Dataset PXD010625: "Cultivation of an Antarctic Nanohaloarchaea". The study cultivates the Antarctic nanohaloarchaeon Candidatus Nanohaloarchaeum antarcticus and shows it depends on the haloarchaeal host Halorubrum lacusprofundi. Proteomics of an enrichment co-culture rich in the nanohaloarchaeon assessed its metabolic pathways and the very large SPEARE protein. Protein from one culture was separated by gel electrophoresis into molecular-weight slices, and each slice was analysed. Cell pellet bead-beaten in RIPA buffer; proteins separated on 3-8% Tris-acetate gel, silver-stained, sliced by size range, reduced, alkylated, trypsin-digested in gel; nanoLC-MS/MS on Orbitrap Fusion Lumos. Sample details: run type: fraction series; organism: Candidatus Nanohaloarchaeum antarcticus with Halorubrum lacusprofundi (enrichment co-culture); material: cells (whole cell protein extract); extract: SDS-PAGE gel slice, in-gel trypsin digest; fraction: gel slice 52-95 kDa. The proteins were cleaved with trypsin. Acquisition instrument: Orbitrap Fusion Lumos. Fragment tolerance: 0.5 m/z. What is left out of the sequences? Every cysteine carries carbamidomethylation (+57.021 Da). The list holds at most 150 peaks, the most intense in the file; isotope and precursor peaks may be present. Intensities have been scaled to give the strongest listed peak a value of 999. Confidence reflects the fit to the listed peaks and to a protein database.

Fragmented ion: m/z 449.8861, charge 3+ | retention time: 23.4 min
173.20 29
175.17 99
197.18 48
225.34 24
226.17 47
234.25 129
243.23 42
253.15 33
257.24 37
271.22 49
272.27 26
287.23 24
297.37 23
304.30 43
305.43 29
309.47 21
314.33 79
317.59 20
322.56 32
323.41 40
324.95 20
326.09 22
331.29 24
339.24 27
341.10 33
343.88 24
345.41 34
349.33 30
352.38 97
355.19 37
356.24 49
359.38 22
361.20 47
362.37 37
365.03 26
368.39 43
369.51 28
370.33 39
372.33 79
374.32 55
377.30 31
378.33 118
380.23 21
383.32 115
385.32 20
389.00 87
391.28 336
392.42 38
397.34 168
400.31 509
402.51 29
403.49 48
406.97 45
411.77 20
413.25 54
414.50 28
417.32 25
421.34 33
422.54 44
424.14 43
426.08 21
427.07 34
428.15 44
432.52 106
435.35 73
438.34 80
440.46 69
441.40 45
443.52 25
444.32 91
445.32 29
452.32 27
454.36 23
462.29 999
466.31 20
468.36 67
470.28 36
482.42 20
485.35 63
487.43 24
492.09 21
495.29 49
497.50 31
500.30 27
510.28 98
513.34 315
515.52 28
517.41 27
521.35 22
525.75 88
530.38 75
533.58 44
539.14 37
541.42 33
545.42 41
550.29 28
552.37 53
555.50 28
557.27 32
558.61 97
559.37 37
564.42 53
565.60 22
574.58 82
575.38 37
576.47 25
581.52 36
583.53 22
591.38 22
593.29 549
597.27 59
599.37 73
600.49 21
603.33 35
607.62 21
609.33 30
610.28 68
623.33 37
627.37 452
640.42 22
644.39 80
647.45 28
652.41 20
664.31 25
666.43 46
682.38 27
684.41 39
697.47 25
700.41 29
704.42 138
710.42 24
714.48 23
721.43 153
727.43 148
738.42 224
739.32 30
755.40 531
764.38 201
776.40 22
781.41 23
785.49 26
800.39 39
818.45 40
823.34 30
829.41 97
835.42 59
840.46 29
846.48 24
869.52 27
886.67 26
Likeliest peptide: RNELNQMASER, 99%
Mods: none; Elemental formula: C52H90N20O20S; Calculated mass: 1346.6361 Da; Cleavages seen: 8 of 10; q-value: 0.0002; Residues the ladder does not order: R1-N2, S9-E10
Marked peaks:
ion	m/z
y1	175.17
b2	271.22
y6-H2O^2	352.38
b6^2	378.33
y3	391.28
y3 M+1	392.42
b3	400.31
y4	462.29
b4	513.34
y5	593.29
b5	627.37
y6	721.43
b6-NH3	738.42
b6-NH3 M+1	739.32
b6	755.40
y7	835.42